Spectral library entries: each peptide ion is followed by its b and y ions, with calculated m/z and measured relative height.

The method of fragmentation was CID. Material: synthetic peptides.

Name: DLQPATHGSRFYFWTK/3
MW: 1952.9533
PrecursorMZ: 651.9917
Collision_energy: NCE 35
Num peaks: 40
229.1183 4 b2
248.1605 1 y2
291.1577 1 y4^2+
357.1768 3 b3
372.6894 1 y5^2+
382.1903 1 b7^2+
434.2398 1 y3
446.2236 1 y6^2+
454.2170 1 b9^2+
454.2296 1 b4
524.2742 1 y7^2+
525.2667 1 b5
532.2676 1 b10^2+
567.7902 1 y8^2+
581.3082 1 y4
596.3009 3 y9^2+
605.8018 1 b11^2+
626.3144 1 b6
664.8304 1 y10^2+
687.3335 1 b12^2+
715.3542 3 y11^2+
744.3715 1 y5
750.8727 3 y12^2+
760.8677 1 b13^2+
763.3734 1 b7
799.3992 100 y13^2+
820.3948 1 b8
863.4285 17 y14^2+
891.4399 1 y6
904.4312 2 b15^2+
907.4268 1 b9
919.9705 1 y15^2+
1047.5410 1 y7
1063.5280 1 b10
1134.5731 1 y8
1191.5946 1 y9
1210.5963 1 b11
1328.6534 1 y10
1373.6597 1 b12
1429.7012 1 y11

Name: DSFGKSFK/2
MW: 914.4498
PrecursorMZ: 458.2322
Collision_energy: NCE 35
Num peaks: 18
147.1128 5 y1
203.0663 10 b2
255.1577 1 y4^2+
268.1292 1 b5^2+
283.6685 1 y5^2+
294.1812 4 y2
350.1347 2 b3
357.2027 48 y6^2+
381.2133 14 y3
400.7187 100 y7^2+
407.1561 4 b4
509.3082 5 y4
535.2511 2 b5
566.3297 59 y5
622.2831 3 b6
713.3981 37 y6
769.3515 11 b7
800.4301 1 y7

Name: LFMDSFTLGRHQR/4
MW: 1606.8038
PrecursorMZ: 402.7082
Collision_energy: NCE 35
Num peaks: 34
147.4170 1 y3^3+
152.0924 1 y2^2+
175.1190 10 y1
199.4507 1 y4^3+
218.4579 1 y5^3+
220.6219 1 y3^2+
256.1526 4 y6^3+
261.1598 29 b2
289.8351 17 y7^3+
298.6724 1 y4^2+
303.1775 1 y2
327.1831 34 y5^2+
338.8579 6 y8^3+
367.8686 5 y9^3+
383.7252 33 y6^2+
392.2002 1 b3
434.2490 100 y7^2+
435.8851 2 b11^3+
440.2365 1 y3
449.8911 70 y11^3+
478.5713 1 b12^3+
498.9139 26 y12^3+
507.2272 4 b4
507.7832 7 y8^2+
551.2993 10 y9^2+
584.7946 1 b10^2+
594.2592 14 b5
596.3375 2 y4
608.8127 15 y10^2+
653.3240 1 b11^2+
653.3590 1 y5
674.3329 2 y11^2+
741.3276 6 b6
842.3753 2 b7

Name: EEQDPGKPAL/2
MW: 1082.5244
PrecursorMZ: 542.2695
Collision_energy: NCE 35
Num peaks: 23
203.1390 4 y2
243.1577 6 y5^2+
259.0925 3 b2
291.6841 3 y6^2+
300.1918 81 y3
349.1976 2 y7^2+
387.1510 7 b3
413.2269 10 y8^2+
428.2867 13 y4
441.2036 7 b8^2+
476.7222 100 b9^2+
477.7482 13 y9^2+
485.3082 41 y5
502.1780 24 b4
582.3610 92 y6
599.2308 2 b5
656.2522 3 b6
697.3879 19 y7
784.3472 30 b7
825.4465 14 y8
881.4000 1 b8
952.4371 10 b9
954.4891 1 y9

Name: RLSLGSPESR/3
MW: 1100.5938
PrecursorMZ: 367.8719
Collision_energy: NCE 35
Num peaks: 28
131.5791 1 y2^2+
175.1190 4 y1
179.1159 1 b3^2+
196.1004 2 y3^2+
235.6579 4 b4^2+
244.6268 100 y4^2+
262.1510 15 y2
264.1686 3 b5^2+
270.1924 3 b2
288.1428 13 y5^2+
307.6847 96 b6^2+
316.6536 5 y6^2+
356.2110 56 b7^2+
357.2245 17 b3
373.1956 3 y7^2+
391.1936 27 y3
416.7116 1 y8^2+
420.7323 3 b8^2+
464.2484 2 b9^2+
470.3085 27 b4
473.2536 5 y9^2+
488.2463 43 y4
527.3300 12 b5
575.2784 3 y5
614.3621 54 b6
632.2998 1 y6
711.4148 1 b7
840.4574 1 b8

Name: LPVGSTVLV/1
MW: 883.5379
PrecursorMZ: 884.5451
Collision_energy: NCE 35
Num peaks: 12
310.2125 3 b3
330.2387 1 y3
367.2340 5 b4
431.2864 1 y4
454.2660 5 b5
518.3184 1 y5
555.3137 13 b6
575.3399 4 y6
654.3821 100 b7
674.4083 2 y7
767.4662 70 b8
771.4611 9 y8

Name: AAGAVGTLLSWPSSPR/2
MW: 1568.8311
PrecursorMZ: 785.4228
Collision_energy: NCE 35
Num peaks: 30
271.1401 2 b4
272.1717 5 y2
359.2037 2 y3
370.2085 4 b5
427.2299 1 b6
446.2358 2 y4
465.2456 1 y8^2+
528.2776 2 b7
543.2885 100 y5
572.3115 1 y10^2+
600.8222 1 y11^2+
641.3617 11 b8
650.3564 4 y12^2+
685.8750 1 y13^2+
714.3857 2 y14^2+
729.3679 43 y6
749.9042 1 y15^2+
754.4457 19 b9
816.3999 44 y7
841.4778 17 b10
929.4839 31 y8
1027.5571 27 b11
1042.5680 8 y9
1124.6099 1 b12
1143.6157 4 y10
1200.6372 22 y11
1211.6418 3 b13
1298.6740 8 b14
1299.7056 6 y12
1395.7267 1 b15

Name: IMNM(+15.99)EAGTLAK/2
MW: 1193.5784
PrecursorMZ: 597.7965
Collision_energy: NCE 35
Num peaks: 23
218.1499 10 y2
245.1318 16 b2
245.1552 16 y5^2+
331.2340 13 y3
345.1951 5 y7^2+
359.1747 22 b3
418.7128 4 y8^2+
432.2816 18 y4
475.7342 82 y9^2+
489.3031 51 y5
506.2101 33 b4
541.2545 97 y10^2+
560.3402 74 y6
635.2527 24 b5
689.3828 81 y7
706.2899 29 b6
763.3113 8 b7
836.4182 25 y8
864.3590 4 b8
950.4612 100 y9
977.4431 12 b9
1048.4802 18 b10
1081.5016 16 y10

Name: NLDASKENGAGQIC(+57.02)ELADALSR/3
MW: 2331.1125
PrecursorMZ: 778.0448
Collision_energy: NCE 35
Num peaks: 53
223.6397 1 y4^2+
228.1343 4 b2
262.1510 10 y2
281.1532 2 y5^2+
315.1663 6 b6^2+
343.1612 8 b3
373.2138 4 y7^2+
375.2350 16 y3
414.1983 11 b4
446.2722 20 y4
465.2198 11 b9^2+
500.7383 23 b10^2+
501.2303 12 b5
517.7504 13 y9^2+
529.2491 12 b11^2+
561.2991 48 y5
574.2924 22 y10^2+
593.2784 46 b12^2+
629.3253 39 b6
632.3362 57 y6
638.3217 23 y11^2+
649.8204 37 b13^2+
666.8325 21 y12^2+
702.3510 43 y13^2+
729.8357 42 b14^2+
730.8618 20 y14^2+
745.4203 58 y7
758.3679 10 b7
794.3570 24 b15^2+
852.4045 12 y16^2+
872.4108 13 b8
874.4629 36 y8
886.4176 35 b17^2+
916.4520 20 y17^2+
929.4323 21 b9
943.9311 15 b18^2+
959.9680 18 y18^2+
979.4496 38 b19^2+
995.4866 33 y19^2+
1000.4694 23 b10
1034.4935 61 y9
1035.9917 44 b20^2+
1053.0000 100 y20^2+
1057.4908 20 b11
1079.5077 30 b21^2+
1109.5421 9 y21^2+
1147.5776 22 y10
1185.5494 19 b12
1275.6361 2 y11
1298.6335 9 b13
1332.6576 7 y12
1458.6642 3 b14
1574.7592 1 y15

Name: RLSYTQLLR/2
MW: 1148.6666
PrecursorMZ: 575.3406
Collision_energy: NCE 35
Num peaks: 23
175.1190 36 y1
260.6476 1 b4^2+
265.1765 1 y4^2+
270.1924 6 b2
288.2030 10 y2
311.1714 2 b5^2+
357.2245 6 b3
375.2007 17 b6^2+
397.2320 1 y6^2+
401.2871 10 y3
431.7427 8 b7^2+
488.2847 5 b8^2+
497.2900 7 y8^2+
520.2878 14 b4
529.3456 9 y4
621.3355 13 b5
630.3933 15 y5
749.3940 65 b6
793.4567 16 y6
862.4781 78 b7
880.4887 60 y7
975.5622 100 b8
993.5728 69 y8

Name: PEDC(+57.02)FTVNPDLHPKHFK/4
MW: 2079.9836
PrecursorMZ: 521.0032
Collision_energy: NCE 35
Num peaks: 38
147.1128 1 y1
187.1165 1 y4^3+
216.1237 1 y3^2+
219.4675 2 y5^3+
227.1026 4 b2
280.1712 1 y4^2+
294.1812 13 y2
341.1908 10 y8^3+
342.1296 5 b3
373.5417 23 y9^3+
397.2270 1 y6^2+
411.5560 46 y10^3+
431.2401 2 y3
444.5788 32 y11^3+
453.7690 34 y7^2+
478.2614 21 y12^3+
502.1602 37 b4
527.2842 1 y13^3+
550.9242 5 b14^3+
559.8089 80 y9^2+
580.6277 10 y14^3+
596.6105 3 b15^3+
616.8304 100 y10^2+
618.9700 5 y15^3+
649.2286 20 b5
656.3879 5 y5
666.3646 67 y11^2+
713.3088 1 b12^2+
716.8884 10 y12^2+
750.2763 24 b6
761.8352 1 b13^2+
790.4226 1 y13^2+
793.4468 1 y6
849.3447 12 b7
870.4379 1 y14^2+
906.5308 1 y7
927.9514 2 y15^2+
963.3876 2 b8